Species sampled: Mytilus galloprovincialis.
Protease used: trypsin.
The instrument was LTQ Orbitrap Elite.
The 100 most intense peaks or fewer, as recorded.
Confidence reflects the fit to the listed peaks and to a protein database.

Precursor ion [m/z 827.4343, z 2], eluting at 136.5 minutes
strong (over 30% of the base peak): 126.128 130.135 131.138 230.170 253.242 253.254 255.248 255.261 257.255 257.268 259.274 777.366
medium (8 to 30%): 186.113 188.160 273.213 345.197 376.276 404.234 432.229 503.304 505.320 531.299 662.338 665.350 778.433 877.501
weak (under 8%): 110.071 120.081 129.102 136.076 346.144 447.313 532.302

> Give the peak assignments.
376.276	y1 +K[TMT6plex]
505.320	y2 +E
665.350	y3 +C[Carbamidomethyl]
778.433	y4 +L
877.501	y5 +V
345.197	b1 +[TMT6plex]-D
432.229	b2 +S
531.299	b3 +V
662.338	b4 +M
777.366	b5 +D
404.234	a2
503.304	a3
346.144	int(VMD)
230.170	intact tag
126.128	tag reporter
130.135	tag reporter
131.138	tag reporter
532.302	b3+i

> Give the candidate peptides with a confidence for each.
1. [TMT6plex]-DSVMDVLC[Carbamidomethyl]EK[TMT6plex] (confidence 0.99)

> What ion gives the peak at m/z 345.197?
The peak at m/z 345.197 is b1: the first residue (D), charge 1+.

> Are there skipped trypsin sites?
No, none.